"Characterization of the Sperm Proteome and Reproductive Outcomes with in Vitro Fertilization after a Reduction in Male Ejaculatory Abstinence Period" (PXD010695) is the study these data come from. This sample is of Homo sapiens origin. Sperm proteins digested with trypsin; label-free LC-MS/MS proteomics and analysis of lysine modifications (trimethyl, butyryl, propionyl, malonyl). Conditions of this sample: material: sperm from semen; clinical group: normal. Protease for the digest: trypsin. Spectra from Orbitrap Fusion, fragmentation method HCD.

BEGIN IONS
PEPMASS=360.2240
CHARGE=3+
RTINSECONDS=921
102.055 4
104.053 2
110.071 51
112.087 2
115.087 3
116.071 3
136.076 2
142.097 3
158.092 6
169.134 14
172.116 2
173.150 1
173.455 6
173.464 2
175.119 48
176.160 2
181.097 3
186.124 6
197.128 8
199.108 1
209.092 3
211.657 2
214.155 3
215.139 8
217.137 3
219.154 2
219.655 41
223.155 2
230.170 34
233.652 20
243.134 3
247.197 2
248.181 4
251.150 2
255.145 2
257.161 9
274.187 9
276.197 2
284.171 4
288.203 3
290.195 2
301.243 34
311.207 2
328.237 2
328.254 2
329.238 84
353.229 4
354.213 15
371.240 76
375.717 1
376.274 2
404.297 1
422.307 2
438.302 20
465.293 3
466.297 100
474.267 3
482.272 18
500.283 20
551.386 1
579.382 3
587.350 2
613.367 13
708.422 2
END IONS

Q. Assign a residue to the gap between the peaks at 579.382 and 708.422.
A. Delta = 129.040; match: glutamate (E) (residue mass 129.043).

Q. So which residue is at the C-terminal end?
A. R = arginine.

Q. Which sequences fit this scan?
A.
1) [+229.1629]-VHLEPVR	99%

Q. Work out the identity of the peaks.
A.
* 102.055 = immonium E
* 110.071 = immonium H
* 112.087 = immonium R-NH3
* 158.092 = y1-NH3+
* 169.134 = internal-PV-CO
* 175.119 = y1+
* 186.124 = y3++
* 197.128 = internal-PV
* 215.139 = internal-LE-CO
* 223.155 = internal-HL-CO
* 230.170 = cleaved tag
* 233.652 = b2++
* 243.134 = internal-LE
* 251.150 = internal-HL
* 257.161 = y2-NH3+
* 274.187 = y2+
* 290.195 = b3++
* 301.243 = a1+
* 329.238 = b1+
* 353.229 = y3-H2O+
* 354.213 = y3-NH3+
* 371.240 = y3+
* 375.717 = y6++
* 438.302 = a2+
* 466.297 = b2+
* 482.272 = y4-H2O+
* 500.283 = y4+
* 551.386 = a3+
* 579.382 = b3+
* 613.367 = y5+
* 708.422 = b4+

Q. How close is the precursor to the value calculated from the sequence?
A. A theoretical m/z of 360.2239 puts the error at +0.4 ppm.

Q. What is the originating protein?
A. Carboxypeptidase Q (CPQ, Q9Y646), residues 103 to 109.

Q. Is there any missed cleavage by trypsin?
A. Missed sites: 0.

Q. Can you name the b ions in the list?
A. b1, b2, b3 and b4.